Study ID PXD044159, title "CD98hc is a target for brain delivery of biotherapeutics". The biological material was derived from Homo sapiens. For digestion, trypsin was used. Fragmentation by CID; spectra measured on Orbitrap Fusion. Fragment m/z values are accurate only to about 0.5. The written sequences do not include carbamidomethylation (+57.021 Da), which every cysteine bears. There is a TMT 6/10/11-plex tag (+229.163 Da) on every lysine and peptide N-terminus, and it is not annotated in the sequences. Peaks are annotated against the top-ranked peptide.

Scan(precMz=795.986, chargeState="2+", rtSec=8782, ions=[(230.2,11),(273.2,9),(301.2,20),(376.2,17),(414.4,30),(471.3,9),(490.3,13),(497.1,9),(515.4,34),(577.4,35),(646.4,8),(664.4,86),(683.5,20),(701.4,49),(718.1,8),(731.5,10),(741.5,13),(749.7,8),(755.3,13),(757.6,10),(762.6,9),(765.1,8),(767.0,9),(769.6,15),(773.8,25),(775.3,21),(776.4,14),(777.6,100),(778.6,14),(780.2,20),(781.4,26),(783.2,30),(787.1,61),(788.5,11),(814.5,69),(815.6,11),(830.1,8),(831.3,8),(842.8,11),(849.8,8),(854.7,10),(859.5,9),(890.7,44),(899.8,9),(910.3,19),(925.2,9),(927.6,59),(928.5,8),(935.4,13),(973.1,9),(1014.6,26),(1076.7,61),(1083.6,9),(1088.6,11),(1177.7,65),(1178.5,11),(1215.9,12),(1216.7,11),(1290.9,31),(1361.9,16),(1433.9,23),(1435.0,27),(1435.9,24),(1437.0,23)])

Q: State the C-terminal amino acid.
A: Residue: lysine (K).

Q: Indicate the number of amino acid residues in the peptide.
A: 10 residues long.

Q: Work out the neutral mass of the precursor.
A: In daltons, 1589.957, from (m/z − 1.00728) × 2.

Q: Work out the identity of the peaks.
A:
a1 273.2
b1 301.2
y1 376.2
b2 414.4
y2 490.3
b3 515.4
y3 577.4
y4-H2O 646.4
y4 664.4
b4-H2O 683.5
b4 701.4
y5 777.6
y5 isotope 778.6
p-H2O++ 787.1
b5 814.5
b5 isotope 815.6
y6 890.7
b6 927.6
b6 isotope 928.5
b7 1014.6
y7 1076.7
b8-H2O 1083.6
y8 1177.7
y9 1290.9

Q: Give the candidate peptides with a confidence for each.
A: ALTWILSSNK
ID confidence: near certain

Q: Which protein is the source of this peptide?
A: LEM domain-containing protein 2 (LEMD2, Q8NC56), residues 323 to 332.

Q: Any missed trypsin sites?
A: No, none.